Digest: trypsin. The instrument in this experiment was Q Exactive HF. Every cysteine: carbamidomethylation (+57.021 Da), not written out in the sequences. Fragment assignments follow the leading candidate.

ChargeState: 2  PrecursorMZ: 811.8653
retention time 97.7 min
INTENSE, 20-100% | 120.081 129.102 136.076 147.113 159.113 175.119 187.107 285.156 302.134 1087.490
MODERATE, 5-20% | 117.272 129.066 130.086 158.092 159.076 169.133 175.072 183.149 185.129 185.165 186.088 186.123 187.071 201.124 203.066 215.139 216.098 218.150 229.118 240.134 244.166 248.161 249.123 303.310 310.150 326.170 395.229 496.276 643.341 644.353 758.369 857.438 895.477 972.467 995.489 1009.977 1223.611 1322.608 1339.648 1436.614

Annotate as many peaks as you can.
147.113: y1 +K | 248.161: y2 +T | 395.229: y3 +F | 496.276: y4 +T | 643.341: y5 +F | 758.369: y6 +D | 857.438: y7 +V | 972.467: y8 +D | 1087.490: y9 +D | 1436.614: y12 +DSF | 187.107: b2 +SV | 302.134: b3 +D | 129.102: y1-H2O | 130.086: y1-NH3 | 159.113: a2 | 175.072: internal DS-CO | 203.066: internal DS | 249.123: internal FT | 120.081: immonium F

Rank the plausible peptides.
SVDSFDDVDFTFTK (confidence 99%)

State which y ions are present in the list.
y1, y2, y3, y4, y5, y6, y7, y8, y9 and y12.

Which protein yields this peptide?
Uncharacterized protein (AWC38_SpisGene4534, A0A2B4SQ90), residues 123 to 136; the same sequence is also encoded elsewhere (other genes: 2).